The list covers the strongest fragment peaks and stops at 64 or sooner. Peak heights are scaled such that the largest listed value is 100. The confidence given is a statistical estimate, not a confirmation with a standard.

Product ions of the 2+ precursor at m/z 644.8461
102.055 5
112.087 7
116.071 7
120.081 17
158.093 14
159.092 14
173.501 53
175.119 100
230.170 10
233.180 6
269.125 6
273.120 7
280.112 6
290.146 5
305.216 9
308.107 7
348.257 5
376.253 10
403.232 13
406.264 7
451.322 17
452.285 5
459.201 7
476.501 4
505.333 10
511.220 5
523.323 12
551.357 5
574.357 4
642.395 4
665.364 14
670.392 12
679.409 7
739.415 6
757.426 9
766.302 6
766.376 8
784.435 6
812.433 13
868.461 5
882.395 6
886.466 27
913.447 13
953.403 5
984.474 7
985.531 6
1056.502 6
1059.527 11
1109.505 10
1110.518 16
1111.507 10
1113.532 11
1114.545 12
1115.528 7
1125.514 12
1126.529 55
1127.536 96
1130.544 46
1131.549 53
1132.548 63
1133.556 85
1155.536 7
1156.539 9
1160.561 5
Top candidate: [TMTpro]-AFFSEVER
Match confidence: 0.99
Elemental formula: C53[13C]7H90N12[15N]2O17 | Theoretical neutral mass: 1287.6784 Da | Mass error: -0.6 ppm | Intensity explained: 27% | Bond coverage: 7 of 7 | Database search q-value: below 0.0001 | Protein: Proliferation-associated protein 2G4 (Pa2g4, P50580) | Protein positions: 264-271 | Protein's organism: Mus musculus
Fragment matches: immonium E = 102.055 | immonium R-NH3 = 112.087 | immonium F = 120.081 | y1-NH3 = 158.093 | y1 = 175.119 | intact tag = 305.216 | a1 = 348.257 | b1 = 376.253 | y3 = 403.232 | int FFSE = 511.220 | b2 = 523.323 | a3 = 642.395 | b3 = 670.392 | b4-H2O = 739.415 | b4 = 757.426 | y6 = 766.376 | b5-H2O = 868.461 | b5 = 886.466 | y7 = 913.447 | b6 = 985.531

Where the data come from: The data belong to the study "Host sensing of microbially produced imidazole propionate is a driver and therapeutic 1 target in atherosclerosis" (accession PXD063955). The sample was taken from Mus musculus. Digestion was done with trypsin. The measurements used Orbitrap Fusion as the mass spectrometer and HCD for fragmentation.